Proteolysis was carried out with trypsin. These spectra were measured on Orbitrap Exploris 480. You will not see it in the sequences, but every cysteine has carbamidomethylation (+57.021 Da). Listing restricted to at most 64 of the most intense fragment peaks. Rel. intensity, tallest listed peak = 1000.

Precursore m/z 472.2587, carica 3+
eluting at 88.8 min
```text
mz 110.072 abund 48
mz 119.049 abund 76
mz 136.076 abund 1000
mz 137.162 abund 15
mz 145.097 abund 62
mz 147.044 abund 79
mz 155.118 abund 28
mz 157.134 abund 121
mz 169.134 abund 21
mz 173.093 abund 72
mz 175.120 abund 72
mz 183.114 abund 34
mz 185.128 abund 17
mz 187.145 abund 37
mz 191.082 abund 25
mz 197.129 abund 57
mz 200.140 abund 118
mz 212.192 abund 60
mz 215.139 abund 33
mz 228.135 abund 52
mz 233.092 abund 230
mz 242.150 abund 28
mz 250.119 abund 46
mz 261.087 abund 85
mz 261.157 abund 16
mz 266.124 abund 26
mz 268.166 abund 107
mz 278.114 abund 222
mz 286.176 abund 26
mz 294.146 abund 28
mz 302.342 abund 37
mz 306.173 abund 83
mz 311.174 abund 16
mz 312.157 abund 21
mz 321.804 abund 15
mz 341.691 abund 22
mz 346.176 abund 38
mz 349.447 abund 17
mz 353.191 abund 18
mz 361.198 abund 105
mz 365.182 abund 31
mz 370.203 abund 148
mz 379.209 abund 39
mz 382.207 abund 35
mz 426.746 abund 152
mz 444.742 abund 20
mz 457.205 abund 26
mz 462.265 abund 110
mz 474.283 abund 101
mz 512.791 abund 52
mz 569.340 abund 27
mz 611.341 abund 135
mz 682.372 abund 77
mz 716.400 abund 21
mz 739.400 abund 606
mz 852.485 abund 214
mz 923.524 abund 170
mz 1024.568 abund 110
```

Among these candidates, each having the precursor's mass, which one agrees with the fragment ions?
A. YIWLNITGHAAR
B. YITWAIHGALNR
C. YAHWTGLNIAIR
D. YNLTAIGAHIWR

Answer D: YNLTAIGAHIWR.

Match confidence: high, 99%
Identified fragments: H immonium 110.072 | Y immonium 136.076 | int. TA-CO 145.097 | int. AI-CO 157.134 | int. TA 173.093 | y1 175.120 | int. AI 185.128 | int. LT-CO 187.145 | int. LT-H2O 197.129 | int. NL-CO 200.140 | int. LT 215.139 | int. NL 228.135 | int. AIG 242.150 | a2 250.119 | b2-NH3 261.087 | int. GAH 266.124 | int. LTA-H2O 268.166 | b2 278.114 | int. LTA 286.176 | y4++ 306.173 | y5++ 341.691 | y2 361.198 | y6++ 370.203 | int. IGAH 379.209 | y7++ 426.746 | y8++ 462.265 | y3 474.283 | y9++ 512.791 | y4 611.341 | y5 682.372 | y6 739.400 | y7 852.485 | y8 923.524 | y9 1024.568